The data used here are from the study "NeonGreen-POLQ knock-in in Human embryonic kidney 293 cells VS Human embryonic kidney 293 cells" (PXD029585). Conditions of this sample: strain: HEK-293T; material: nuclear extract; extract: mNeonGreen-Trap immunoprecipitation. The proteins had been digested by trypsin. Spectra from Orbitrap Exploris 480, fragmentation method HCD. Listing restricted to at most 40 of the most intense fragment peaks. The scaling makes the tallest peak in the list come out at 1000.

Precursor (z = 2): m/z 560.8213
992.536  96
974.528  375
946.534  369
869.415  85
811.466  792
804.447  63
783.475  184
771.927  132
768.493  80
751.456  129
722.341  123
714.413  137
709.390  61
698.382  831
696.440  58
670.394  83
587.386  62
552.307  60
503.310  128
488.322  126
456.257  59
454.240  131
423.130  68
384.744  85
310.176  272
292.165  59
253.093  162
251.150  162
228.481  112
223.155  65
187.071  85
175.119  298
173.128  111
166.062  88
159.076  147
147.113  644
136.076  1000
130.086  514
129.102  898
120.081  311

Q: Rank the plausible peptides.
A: DALRLELYK (0.99)

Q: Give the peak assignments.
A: immonium Y (136.076), y1-18 (129.102), b6 (698.382), b7 (811.466), y1 (147.113), y1-17 (130.086), b8 (974.528), a8 (946.534), y2 (310.176), a7 (783.475), a2 (159.076), y8(2+) (503.310), b2 (187.071), y4 (552.307), b4 (456.257), y2-18 (292.165)

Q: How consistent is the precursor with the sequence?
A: Taking 560.8217 as the calculated m/z, the error equals -0.7 ppm.

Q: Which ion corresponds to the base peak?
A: At m/z 136.076: immonium Y, corresponding to the immonium ion of tyrosine.

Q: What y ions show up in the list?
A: y1, y2, y4 and y8.